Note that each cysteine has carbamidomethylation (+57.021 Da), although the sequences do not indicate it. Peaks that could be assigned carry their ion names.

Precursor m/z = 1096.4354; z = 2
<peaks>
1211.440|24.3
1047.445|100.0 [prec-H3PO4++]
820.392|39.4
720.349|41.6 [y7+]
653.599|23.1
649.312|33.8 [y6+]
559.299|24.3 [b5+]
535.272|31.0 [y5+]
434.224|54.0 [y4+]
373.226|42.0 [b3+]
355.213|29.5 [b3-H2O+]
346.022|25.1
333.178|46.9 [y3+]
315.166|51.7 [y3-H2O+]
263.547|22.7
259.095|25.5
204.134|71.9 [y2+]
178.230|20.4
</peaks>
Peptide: KMLGEDS(ph)DEEEEANTTEGK [high, 90%]
Monoisotopic mass: 2190.8512 Da | Precursor error: +2.3 ppm | Share of listed intensity explained: 74% | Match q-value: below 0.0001 | Source protein: Solute carrier family 4 (anion exchanger), member 1, adaptor protein (Slc4a1ap, E9PX68) | Species: Mus musculus | Stretches of unproven order: K1-L3, G4-E5, D6-E12, G18-K19

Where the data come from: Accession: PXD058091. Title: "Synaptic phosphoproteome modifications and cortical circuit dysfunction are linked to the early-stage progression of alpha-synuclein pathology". organism=Mus musculus. Conditions of this sample: strain: C57; material: sensorimotor cortex homogenate; treatment: alpha-synuclein preformed fibrils; time: 3 months post-injection; extract: phosphopeptide enrichment (PolyMAC). Digestion of the proteins employed trypsin. Run on Orbitrap Fusion Lumos, fragmented with HCD.